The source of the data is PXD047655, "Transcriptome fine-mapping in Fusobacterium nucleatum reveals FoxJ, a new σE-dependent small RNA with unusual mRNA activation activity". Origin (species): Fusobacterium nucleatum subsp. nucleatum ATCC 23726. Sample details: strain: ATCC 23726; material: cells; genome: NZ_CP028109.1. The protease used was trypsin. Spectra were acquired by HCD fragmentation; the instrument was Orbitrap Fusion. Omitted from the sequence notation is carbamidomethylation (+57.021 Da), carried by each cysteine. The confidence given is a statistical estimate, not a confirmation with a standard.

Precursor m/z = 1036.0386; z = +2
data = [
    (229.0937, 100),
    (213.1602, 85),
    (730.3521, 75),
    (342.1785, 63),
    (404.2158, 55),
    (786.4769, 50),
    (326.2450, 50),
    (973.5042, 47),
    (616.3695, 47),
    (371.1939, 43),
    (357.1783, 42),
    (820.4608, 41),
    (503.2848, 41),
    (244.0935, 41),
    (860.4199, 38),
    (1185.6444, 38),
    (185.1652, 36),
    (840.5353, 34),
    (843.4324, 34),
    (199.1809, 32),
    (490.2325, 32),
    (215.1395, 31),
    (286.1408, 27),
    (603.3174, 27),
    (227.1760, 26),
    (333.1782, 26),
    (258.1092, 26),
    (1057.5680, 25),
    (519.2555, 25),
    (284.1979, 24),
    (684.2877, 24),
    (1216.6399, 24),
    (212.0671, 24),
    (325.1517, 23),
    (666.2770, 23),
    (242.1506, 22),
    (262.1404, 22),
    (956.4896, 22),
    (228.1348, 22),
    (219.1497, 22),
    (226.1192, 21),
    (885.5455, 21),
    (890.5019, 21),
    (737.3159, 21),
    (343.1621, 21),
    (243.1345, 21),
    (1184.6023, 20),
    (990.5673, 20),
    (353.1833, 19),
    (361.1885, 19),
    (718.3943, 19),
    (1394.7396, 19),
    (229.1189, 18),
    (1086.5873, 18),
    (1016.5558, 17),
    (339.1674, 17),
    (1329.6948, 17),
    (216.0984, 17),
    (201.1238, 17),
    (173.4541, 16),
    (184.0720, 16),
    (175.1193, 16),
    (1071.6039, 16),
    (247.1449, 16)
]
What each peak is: b2-NH3 = 212.0671, internal AVG = 228.1348, b2 = 229.0937, internal VAA = 242.1506, internal AAD = 258.1092, y2 = 262.1404, internal GII = 284.1979, internal DAV = 286.1408, b3-NH3 = 325.1517, internal IIV = 326.2450, y3 = 333.1782, b3 = 342.1785, internal NDI = 343.1621, internal VAAD = 357.1783, y4 = 404.2158, y5 = 503.2848, y6 = 616.3695, y8 = 786.4769, y9 = 885.5455, y11 = 1071.6039, y12 = 1185.6444
Ranked matches: {"NNLTTNDINDAVGIIVAADK": "99%"}
Precursor error: +1.6 ppm
Share of listed intensity explained: 39%
Cleavages seen: 11 of 19
From protein: Phosphoenolpyruvate-dependent sugar phosphotransferase system, EIIA 2 (fruA, D5RB98)
Protein positions: 215-234
Organism: Fusobacterium nucleatum
Order not fixed by the main ion series: T4-I8, D10-A11, G13-I14, D19-K20